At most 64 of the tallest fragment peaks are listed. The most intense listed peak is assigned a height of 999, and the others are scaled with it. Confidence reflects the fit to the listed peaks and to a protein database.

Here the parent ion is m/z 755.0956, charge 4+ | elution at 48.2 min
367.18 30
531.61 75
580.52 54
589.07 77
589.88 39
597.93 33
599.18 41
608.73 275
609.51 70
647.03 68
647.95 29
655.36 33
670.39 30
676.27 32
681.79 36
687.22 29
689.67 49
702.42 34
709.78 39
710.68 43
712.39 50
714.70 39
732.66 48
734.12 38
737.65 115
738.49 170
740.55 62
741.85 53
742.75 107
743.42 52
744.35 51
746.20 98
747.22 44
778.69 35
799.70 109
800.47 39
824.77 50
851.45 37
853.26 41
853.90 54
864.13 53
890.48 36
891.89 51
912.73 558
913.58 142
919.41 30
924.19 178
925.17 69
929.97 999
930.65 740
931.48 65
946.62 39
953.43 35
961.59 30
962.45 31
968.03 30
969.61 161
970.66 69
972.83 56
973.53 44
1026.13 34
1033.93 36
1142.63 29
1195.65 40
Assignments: 599.18 = y5; 670.39 = y6; 1142.63 = y10; 742.75 = y13++; 799.70 = y14++; 912.73 = y16++; 608.73 = y16+++; 969.61 = y17++; 924.19 = y25-H2O+++ or y25-NH3+++
Call: TENDSHGPLQN[Deamidated]PEIDNIKDNDASTTYK
Match probability: 35%
Next best: TEN[Deamidated]DSHGPLQNPEIDNIKDNDASTTYK (35%); TENDSHGPLQ[Deamidated]NPEIDNIKDNDASTTYK (15%)
Positional isomers that this scan does not fully resolve.

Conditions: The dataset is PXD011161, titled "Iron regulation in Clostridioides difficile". The sample was sourced from Clostridioides difficile 050-P50-2011. The sample: material: cells (cytoplasmic proteome); genotype: wild type; treatment: low iron; dose: 0.2 µM iron; time: exponential growth phase; medium: Clostridium difficile minimal medium (CDMM). The digestion used trypsin. Instrument: LTQ Orbitrap Elite (fragmentation by CID). The fragment scans are low resolution (about ±0.5 m/z).